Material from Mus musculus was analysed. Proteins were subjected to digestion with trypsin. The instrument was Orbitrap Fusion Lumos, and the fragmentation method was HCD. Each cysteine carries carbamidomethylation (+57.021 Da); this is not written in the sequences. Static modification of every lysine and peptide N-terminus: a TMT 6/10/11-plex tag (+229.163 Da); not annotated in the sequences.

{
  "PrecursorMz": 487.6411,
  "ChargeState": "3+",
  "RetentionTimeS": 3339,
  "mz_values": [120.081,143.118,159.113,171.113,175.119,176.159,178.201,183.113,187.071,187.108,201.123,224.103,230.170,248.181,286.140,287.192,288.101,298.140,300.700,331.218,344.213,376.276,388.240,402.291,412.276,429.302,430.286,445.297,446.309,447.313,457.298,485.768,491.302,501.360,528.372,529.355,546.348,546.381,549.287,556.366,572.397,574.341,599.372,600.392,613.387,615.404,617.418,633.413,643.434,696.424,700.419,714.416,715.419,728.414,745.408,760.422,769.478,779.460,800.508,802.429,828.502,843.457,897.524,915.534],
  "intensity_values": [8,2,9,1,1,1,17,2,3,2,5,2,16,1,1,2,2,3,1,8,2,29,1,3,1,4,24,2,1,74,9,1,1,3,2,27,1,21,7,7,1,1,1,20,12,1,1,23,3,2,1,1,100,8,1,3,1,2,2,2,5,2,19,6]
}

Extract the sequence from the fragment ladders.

Converting the precursor at m/z 487.6411 (3+) to neutral mass gives 1459.901 Da.

The y ladder begins at 19.018 (water plus a proton) and is read from the C-terminus:
y1 376.276: +357.258 = K(+229.16)
y2 447.313: +71.037 = A
y3 546.381: +99.068 = V
y4 633.413: +87.032 = S
MH+ - last y ion: 827.50 = a gap that this step does not resolve

Starting from a proton (1.007), the b series reads from the N-terminus:
b1 331.218: +330.211 = T with the terminal +229.16
b2 430.286: +99.068 = V
b3 529.355: +99.069 = V
b4 600.392: +71.037 = A
b5 715.419: +115.027 = D
b6 828.502: +113.083 = L/I
b7 915.534: +87.032 = S
Remaining mass between the last b ion and MH+ - H2O: 527.36 = a gap that this step does not resolve

The matched peptide is TVVADISVAK, calculated mass 1459.902 Da. Telling L from I takes more than these masses.

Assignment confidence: 99%
Annotation:
143.118	int(VA-CO)
159.113	int(SV-CO)
171.113	int(VA)
183.113	int(IS-H2O)
187.071	int(AD)
187.108	int(SV)
201.123	int(IS)
230.170	intact tag
286.140	int(VAD)
331.218	b(1)
376.276	y(1)
402.291	a(2)
412.276	b(2)-H2O
429.302	y(2)-H2O
430.286	b(2)
447.313	y(2)
501.360	a(3)
528.372	y(3)-H2O
529.355	b(3)
546.381	y(3)
572.397	a(4)
600.392	b(4)
615.404	y(4)-H2O
633.413	y(4)
715.419	b(5)
800.508	a(6)
828.502	b(6)
897.524	b(7)-H2O
915.534	b(7)